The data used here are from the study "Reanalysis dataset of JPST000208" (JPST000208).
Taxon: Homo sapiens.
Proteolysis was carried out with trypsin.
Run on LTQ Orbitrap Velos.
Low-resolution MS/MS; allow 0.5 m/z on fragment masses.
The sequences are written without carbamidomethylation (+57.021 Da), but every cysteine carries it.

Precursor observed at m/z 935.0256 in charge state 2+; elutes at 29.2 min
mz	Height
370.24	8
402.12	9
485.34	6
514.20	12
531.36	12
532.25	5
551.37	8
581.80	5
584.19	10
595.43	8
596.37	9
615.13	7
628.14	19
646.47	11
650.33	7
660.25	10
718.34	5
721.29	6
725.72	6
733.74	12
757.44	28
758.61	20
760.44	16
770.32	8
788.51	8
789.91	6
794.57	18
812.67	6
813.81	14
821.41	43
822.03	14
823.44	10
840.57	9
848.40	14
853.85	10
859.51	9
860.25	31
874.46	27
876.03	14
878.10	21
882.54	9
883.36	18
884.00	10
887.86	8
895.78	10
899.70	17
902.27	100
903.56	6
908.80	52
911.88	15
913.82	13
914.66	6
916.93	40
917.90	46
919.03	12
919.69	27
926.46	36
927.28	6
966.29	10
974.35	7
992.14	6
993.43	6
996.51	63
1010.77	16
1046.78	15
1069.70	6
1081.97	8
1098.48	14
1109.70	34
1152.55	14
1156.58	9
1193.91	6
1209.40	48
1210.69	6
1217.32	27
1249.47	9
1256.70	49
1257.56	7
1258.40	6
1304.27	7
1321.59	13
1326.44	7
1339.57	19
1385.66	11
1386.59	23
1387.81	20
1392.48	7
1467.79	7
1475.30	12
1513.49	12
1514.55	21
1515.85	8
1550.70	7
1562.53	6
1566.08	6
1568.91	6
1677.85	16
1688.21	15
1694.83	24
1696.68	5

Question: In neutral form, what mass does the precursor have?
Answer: The expression (m/z − 1.00728) × 2 evaluates to 1868.037 Da.

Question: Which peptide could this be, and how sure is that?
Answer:
1. NLKKEFLHAQEEVKR | confident

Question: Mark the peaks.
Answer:
y_3 402.12
y_4-NH3 514.20
y_4 531.36
y_4 iso1 532.25
b_5-H2O 595.43
b_5-NH3 596.37
y_5 660.25
y_12++ 757.44
b_6 760.44
y_6-H2O 770.32
y_6 788.51
y_13++ 821.41
y_7 859.51
y_14++ 878.10
precursor-H2O++ 926.46
b_8-NH3 993.43
y_8 996.51
y_9 1109.70
b_10 1209.40
y_10 1256.70
y_10 iso1 1257.56
b_11-NH3 1321.59
y_11 1385.66
b_12 1467.79
b_14-NH3 1677.85
b_14 1694.83